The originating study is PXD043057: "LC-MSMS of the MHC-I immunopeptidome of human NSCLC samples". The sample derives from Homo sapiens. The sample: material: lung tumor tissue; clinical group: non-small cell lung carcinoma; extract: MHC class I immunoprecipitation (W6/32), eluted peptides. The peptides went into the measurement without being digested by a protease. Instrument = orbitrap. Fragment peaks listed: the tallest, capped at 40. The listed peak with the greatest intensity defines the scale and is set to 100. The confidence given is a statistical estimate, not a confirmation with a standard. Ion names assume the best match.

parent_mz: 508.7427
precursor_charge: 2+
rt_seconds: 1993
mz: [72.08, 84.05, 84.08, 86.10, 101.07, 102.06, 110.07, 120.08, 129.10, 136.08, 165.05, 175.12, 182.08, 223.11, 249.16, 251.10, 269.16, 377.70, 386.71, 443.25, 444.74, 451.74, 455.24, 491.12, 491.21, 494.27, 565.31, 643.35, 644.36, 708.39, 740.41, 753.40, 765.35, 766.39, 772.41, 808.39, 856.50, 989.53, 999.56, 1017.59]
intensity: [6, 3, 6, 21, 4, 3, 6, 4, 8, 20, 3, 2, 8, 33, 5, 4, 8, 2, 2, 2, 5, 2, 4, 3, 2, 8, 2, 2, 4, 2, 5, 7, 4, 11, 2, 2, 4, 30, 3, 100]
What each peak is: y2 269.16; y4 494.27; y5 565.31; y7 766.39; b2 251.10; a2 223.11; immonium Q-NH3 84.05; immonium L/I 86.10; immonium Q 101.07; immonium H 110.07; immonium Y 136.08
Call: SYSNAPQHI 98%
Monoisotopic mass: 1015.4723 Da; Error: -1.4 ppm; Bond coverage: 4 of 8; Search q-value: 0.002; Neutral mass: 1015.471 Da